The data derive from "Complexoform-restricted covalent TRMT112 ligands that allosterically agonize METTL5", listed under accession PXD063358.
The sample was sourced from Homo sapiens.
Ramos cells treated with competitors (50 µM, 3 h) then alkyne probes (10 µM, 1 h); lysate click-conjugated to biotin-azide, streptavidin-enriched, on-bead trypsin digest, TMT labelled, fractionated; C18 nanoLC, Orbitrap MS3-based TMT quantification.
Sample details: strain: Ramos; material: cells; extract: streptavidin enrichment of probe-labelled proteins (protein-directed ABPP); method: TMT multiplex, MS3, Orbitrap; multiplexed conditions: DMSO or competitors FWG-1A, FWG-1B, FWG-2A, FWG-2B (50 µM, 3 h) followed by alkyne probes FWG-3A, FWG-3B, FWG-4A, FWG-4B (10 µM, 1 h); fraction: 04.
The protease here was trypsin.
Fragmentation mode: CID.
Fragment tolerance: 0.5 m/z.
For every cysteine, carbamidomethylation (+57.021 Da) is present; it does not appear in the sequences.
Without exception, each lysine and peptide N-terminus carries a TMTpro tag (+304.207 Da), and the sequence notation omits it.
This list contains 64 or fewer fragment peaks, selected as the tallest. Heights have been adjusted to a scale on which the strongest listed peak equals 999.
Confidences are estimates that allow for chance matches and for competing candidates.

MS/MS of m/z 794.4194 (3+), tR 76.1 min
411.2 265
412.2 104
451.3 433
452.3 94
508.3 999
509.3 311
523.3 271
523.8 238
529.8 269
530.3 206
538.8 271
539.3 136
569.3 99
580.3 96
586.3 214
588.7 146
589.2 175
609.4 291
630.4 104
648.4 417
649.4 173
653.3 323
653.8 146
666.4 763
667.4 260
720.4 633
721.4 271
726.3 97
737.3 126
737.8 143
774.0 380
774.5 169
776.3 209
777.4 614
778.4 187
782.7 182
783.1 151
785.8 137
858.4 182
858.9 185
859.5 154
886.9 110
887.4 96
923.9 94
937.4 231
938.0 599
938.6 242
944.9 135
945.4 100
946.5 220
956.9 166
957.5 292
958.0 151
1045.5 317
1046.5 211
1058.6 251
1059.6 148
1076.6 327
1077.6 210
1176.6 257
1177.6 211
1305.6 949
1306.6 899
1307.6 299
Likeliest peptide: GATGEPEVMEPALEGTGK
How sure: almost certain, 99%
Other contenders: nothing close
Error: -3.3 ppm
Matched intensity: 61%
Bond coverage: 11 of 17
Observed mass: 2380.236 Da
Stretches of unproven order: G1-E5, P11-A12, L13-E14
Annotation: y1+ = 451.3 | y2+ = 508.3 | y3+ = 609.4 | y4+ = 666.4 | y8+ = 1076.6 | y8++ = 538.8 | y12++ = 783.1 | b5+ = 720.4 | b7+ = 946.5 | b8+ = 1045.5 | b9+ = 1176.6 | b9++ = 588.7 | b10+ = 1305.6 | b10++ = 653.3 | b12++ = 737.8 | b14++ = 858.9 | b16++ = 937.4 | y4-H2O+ = 648.4 | y5-H2O+ = 777.4 | y8-H2O+ = 1058.6 | b15++ or y14-H2O++ = 886.9 | y1+ isotope = 452.3 | y2+ isotope = 509.3 | y4+ isotope = 667.4 | b5+ isotope = 721.4 | b8+ isotope = 1046.5 | y8+ isotope = 1077.6 | b9+ isotope = 1177.6 | b10+ isotope = 1306.6